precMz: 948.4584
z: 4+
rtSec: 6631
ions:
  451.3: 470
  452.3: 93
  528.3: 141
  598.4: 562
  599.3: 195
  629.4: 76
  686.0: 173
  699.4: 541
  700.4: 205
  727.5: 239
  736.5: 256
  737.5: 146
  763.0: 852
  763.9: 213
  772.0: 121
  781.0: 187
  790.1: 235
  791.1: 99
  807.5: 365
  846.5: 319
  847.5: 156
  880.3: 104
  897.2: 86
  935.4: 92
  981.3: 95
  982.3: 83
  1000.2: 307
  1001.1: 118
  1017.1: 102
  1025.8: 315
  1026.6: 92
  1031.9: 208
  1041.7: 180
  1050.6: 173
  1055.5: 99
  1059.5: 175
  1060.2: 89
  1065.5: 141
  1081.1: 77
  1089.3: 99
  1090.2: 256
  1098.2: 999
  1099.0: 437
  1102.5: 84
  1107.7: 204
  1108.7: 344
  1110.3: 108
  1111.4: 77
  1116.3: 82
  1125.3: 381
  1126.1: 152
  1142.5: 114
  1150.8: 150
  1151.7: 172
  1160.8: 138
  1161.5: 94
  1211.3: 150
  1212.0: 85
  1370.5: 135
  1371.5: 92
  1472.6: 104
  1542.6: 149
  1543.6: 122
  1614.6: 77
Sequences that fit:
  [+304.2071]-DEYDDLSDLTAAQQETLSDWESQFTFK[+304.2071]: high, 99%
Chemical formula: C155[13C]14H250N34[15N]4O60; Bond coverage: 17 of 26; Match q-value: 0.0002; Protein's organism: Homo sapiens; Residues whose order the peaks leave open: D1-L6, D19-Q23
Fragment matches:
1098.2	b17-H2O++
598.4	y2
699.4	y3
451.3	y1
1125.3	y16++
807.5	b12++
846.5	y4
1025.8	y14++
1000.2	b15++
790.1	y10++
700.4	y3 isotope
599.3	y2 isotope
1041.7	b16-H2O++
1050.6	b16++
1151.7	y17-H2O++
847.5	y4 isotope
1150.8	b18++
1211.3	y18++
1542.6	b11
1160.8	y17++
1370.5	b9
1543.6	b11 isotope
1142.5	b7
1055.5	b6
452.3	y1 isotope
935.4	b14++
1371.5	b9 isotope
897.2	y12++
629.4	b8++

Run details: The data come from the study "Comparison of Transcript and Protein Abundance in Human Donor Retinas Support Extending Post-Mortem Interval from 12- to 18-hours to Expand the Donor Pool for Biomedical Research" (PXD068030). Taxonomy: Homo sapiens. Proteins were cut into peptides with trypsin. Setup: Orbitrap Eclipse, CID. Low-resolution MS/MS; allow 0.5 m/z on fragment masses.